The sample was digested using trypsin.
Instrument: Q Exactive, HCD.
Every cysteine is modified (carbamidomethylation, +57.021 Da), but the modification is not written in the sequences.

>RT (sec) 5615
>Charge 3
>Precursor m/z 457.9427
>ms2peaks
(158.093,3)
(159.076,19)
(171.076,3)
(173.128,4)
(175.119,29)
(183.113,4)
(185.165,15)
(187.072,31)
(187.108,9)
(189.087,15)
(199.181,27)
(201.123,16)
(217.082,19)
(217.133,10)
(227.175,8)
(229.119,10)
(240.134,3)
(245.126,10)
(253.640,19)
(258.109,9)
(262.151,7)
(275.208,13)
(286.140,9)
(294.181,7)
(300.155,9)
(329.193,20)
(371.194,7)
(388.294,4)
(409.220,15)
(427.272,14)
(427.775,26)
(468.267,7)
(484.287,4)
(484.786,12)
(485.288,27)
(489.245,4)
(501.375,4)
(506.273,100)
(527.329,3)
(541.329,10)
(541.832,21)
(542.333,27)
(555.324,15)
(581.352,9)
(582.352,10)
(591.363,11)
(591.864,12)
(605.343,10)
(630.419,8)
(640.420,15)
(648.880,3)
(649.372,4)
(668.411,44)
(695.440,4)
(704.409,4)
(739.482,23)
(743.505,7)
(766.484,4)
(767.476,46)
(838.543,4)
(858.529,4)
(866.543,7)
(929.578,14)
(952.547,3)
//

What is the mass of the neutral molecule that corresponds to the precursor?
Mass (neutral) 1370.806 Da, computed as (m/z − 1.00728) × 3.

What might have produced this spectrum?
- VLRDAIVVPFSR, 99%

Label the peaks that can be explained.
y1+ +R (175.119); y2+ +S (262.151); y3+ +F (409.220); y4+ +P (506.273); y4++ (253.640); y5+ +V (605.343); y6+ +V (704.409); b4+ (484.287); b5+ +A (555.324); b6+ +I (668.411); b7+ +V (767.476); b8+ +V (866.543); y1-NH3+ (158.093); y2-NH3+ (245.126); y4-NH3+ (489.245); a2+ (185.165); a5+ (527.329); a7+ (739.482); internal-DAI (300.155)